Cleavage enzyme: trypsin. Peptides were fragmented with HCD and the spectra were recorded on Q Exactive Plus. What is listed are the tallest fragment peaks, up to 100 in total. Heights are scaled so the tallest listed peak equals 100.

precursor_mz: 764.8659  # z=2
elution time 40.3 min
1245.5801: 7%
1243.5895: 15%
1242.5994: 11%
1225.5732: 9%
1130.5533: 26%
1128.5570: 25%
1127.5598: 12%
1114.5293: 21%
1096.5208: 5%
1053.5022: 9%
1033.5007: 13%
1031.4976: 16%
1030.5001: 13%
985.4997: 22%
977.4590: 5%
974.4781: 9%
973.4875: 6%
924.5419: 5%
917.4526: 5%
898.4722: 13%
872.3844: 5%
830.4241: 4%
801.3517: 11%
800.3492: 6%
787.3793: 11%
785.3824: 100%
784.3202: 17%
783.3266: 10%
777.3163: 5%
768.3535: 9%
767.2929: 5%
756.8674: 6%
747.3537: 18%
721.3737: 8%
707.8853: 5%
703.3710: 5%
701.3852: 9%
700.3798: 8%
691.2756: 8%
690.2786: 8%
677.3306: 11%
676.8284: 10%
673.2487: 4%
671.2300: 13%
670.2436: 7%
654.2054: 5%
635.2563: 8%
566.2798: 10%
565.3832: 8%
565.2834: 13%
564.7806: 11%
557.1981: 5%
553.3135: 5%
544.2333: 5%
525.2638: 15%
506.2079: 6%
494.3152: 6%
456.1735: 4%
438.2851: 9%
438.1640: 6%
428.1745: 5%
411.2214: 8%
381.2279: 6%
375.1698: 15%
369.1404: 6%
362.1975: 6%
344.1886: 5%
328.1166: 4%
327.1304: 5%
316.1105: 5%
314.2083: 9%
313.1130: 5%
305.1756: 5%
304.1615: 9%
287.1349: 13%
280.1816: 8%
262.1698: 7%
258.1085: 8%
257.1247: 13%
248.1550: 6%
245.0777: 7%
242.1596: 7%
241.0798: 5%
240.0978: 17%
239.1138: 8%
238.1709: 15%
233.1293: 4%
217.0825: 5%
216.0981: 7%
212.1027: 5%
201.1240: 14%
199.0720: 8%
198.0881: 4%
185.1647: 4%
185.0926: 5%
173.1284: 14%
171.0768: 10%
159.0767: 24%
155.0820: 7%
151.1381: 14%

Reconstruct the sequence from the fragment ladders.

The precursor ion (m/z 764.8659, charge 2+) has a neutral mass of 1527.717 Da.

y ions, from the C-terminus, starting at water plus a proton (19.018):
y1 151.1381: +132.1203 = K(+4.03)
y2 280.1816: +129.0435 = E
y3 411.2214: +131.0398 = M
y4 525.2638: +114.0424 = N
y6 785.3824: +260.1186 = possibly L/I + M(+15.99), or P + Y (order not shown)
y7 898.4722: +113.0898 = L/I
y8 985.4997: +87.0275 = S
y9 1114.5293: +129.0296 = E
y10 1242.5994: +128.0701 = Q
Mass difference, last y ion to MH+: 286.13 = unidentified residues

In the b series, reading runs from the N-terminus and begins at a proton (1.007):
b2 159.0767: +158.0694 = possibly A + S, or G + T (order not shown)
b3 287.1349: +128.0582 = Q
b5 544.2333: +257.0984 = possibly A + W, or E + Q (order not shown)

Sequence with mass gaps: [gap 158.0694]QQESL[gap 260.1186]NMEK[+4.0251]. Leu and Ile weigh the same, so both are written L.

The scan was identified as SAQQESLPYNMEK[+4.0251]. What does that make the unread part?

SA accounts for the 158.0694 gap (calc. 158.069).
PY accounts for the 260.1186 gap (calc. 260.116).
Total: 1527.718 Da calculated, 1527.717 Da from the precursor.

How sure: 99%
Identified fragments: 151.1381 is y1 | 159.0767 is b2 | 262.1698 is y2-H2O | 280.1816 is y2 | 287.1349 is b3 | 375.1698 is internal-PYN | 411.2214 is y3 | 506.2079 is internal-PYNM | 525.2638 is y4 | 544.2333 is b5 | 676.8284 is y11-H2O++ | 677.3306 is y11-H2O++ isotope | 768.3535 is y6-NH3 | 785.3824 is y6 | 898.4722 is y7 | 985.4997 is y8 | 1096.5208 is y9-H2O | 1114.5293 is y9 | 1225.5732 is y10-NH3 | 1242.5994 is y10